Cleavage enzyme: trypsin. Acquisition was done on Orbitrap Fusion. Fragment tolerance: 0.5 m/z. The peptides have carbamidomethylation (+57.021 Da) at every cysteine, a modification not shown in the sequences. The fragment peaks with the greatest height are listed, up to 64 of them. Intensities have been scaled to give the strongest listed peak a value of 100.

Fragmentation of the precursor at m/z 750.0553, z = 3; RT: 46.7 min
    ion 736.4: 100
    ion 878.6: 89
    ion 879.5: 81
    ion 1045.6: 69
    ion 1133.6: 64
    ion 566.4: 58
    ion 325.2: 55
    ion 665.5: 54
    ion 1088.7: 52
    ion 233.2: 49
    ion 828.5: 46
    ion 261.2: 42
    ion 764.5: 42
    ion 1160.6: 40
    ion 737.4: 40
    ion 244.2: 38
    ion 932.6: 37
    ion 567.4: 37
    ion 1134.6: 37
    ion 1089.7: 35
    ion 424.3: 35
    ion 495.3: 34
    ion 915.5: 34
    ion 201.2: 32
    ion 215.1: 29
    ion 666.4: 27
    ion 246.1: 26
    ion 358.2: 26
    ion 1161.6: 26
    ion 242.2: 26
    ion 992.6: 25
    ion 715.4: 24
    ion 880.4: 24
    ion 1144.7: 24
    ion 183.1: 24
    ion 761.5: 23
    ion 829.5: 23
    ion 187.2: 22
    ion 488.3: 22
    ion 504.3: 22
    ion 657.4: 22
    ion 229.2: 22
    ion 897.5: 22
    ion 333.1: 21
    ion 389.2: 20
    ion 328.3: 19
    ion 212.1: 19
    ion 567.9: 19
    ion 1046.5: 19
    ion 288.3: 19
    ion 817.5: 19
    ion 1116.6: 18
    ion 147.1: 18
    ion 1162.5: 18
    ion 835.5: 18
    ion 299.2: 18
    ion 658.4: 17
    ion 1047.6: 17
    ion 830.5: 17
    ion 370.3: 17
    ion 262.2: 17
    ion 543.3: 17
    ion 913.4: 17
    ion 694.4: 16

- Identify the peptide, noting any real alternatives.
  FLQDPNISMNPLNVVAAYNK
ID confidence: 99%

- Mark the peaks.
  878.6,y8
566.4,y5
665.5,y6
1088.7,y10
233.2,a2
828.5,b7
261.2,y2 or b2
764.5,y7
1160.6,b10
1089.7,y10 isotope
424.3,y3
495.3,y4
915.5,b8
666.4,y6 isotope
1161.6,b10 isotope
715.4,b6
829.5,b7 isotope
504.3,b4
897.5,b8-18
389.2,b3
147.1,y1

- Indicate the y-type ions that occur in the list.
  y1, y3, y4, y5, y6, y7, y8 and y10.

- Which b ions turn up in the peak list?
  b3, b4, b6, b7, b8 and b10.